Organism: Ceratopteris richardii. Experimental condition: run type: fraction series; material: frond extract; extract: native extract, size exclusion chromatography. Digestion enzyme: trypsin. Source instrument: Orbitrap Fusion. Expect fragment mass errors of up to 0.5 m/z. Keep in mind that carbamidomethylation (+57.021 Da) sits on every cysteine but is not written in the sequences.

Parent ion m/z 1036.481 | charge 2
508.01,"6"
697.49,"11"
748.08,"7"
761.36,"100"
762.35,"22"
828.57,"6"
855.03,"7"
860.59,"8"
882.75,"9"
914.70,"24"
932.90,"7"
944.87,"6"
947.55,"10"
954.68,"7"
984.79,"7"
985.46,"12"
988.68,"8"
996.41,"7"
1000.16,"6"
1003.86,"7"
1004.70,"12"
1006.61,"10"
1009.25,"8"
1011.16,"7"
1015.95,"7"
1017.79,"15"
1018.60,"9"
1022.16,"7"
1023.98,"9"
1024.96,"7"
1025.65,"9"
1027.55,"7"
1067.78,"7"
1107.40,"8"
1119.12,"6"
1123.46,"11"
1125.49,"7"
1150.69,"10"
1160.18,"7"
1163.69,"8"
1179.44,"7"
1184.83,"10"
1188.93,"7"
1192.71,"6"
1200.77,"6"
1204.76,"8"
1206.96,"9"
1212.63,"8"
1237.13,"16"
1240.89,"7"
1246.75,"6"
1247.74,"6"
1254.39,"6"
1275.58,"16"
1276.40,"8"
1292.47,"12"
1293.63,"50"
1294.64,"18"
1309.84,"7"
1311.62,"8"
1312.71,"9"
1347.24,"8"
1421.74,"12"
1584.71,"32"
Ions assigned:
y6: 761.36
y7: 860.59
y8: 947.55
y10: 1163.69
y11: 1292.47
y12: 1421.74
y13: 1584.71
b10: 1125.49
b11: 1212.63
b12: 1311.62
y11-NH3: 1275.58
b10-H2O: 1107.40
b12-H2O: 1293.63
a9: 996.41
precursor-H2O 2+: 1027.55
y11-NH3 13C: 1276.40
b12-H2O 13C: 1294.64
Top candidate: LGSMVYEEDTSVPM[Oxidation]ELQK
Confidence: 90%
Competing matches: none in contention
PTMs: oxidation on M14
Elemental formula: C88H142N20O33S2
Bonds covered: 7 of 17
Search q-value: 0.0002
Source protein: signal peptidase I (KP509_10G075600, A0A8T2U0F0)
Precursor neutral mass: 2070.947 Da
Order taken from the database: L1-V5, D9-T10, P13-K18